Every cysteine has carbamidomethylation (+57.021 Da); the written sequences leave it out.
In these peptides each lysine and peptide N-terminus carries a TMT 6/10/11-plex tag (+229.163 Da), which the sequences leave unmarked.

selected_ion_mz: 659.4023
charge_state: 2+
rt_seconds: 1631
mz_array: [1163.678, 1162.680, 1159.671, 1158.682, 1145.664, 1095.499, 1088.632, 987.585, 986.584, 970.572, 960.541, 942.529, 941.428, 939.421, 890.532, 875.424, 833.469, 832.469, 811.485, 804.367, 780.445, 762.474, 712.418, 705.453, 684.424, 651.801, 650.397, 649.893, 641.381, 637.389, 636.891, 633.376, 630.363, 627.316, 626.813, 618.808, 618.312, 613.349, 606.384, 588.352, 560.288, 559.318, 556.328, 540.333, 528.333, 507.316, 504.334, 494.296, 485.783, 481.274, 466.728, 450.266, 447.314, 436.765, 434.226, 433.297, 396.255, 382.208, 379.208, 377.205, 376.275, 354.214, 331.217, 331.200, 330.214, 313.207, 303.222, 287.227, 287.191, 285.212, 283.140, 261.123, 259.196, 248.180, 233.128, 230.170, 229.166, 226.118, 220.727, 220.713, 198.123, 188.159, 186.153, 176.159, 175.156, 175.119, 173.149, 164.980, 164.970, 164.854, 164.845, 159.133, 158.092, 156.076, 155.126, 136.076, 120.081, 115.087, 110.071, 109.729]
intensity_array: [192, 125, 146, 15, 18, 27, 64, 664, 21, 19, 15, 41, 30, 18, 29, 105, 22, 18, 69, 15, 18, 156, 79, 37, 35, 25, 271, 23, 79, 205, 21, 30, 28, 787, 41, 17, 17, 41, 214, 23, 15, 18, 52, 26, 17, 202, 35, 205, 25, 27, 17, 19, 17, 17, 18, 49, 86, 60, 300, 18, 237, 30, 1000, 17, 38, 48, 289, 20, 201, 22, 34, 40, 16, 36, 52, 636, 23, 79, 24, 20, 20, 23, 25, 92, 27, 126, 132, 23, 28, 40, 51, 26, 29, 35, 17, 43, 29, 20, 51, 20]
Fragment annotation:
- int(PQ-CO), 198.123
- int(PQ), 226.118
- tag ion, 230.170
- int(PQG), 283.140
- a1, 303.222
- b1, 331.217
- y1, 376.275
- int(PQGV), 382.208
- int(PQGVV), 481.274
- y7-NH3^2+, 485.783
- y7^2+, 494.296
- y2, 507.316
- a3, 528.333
- b3, 556.328
- y3, 606.384
- b4, 613.349
- parent-H2O^2+, 650.397
- a5, 684.424
- y4, 705.453
- b5, 712.418
- y5, 762.474
- b6, 811.485
- y6, 890.532
- b7, 942.529
- y7, 987.585
Top hit: TPQGVVMK
Probability correct: 0.99
Precursor error: +0.7 ppm
Cleavages seen: 7 of 7
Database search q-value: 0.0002
From protein: Uncharacterized protein (DQK91_05520, A0A6P1ZLS7)
Protein positions: 12-19
Protein's organism: Oceanidesulfovibrio marinus
Order not shown by the fragments: none

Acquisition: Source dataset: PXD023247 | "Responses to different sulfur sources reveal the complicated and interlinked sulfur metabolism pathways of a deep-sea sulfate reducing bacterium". The sample was taken from Oceanidesulfovibrio marinus. Sample details: run type: fraction series; strain: CS1; material: cells. Digestion of the proteins employed trypsin. Spectra were recorded on Q Exactive Plus using HCD fragmentation.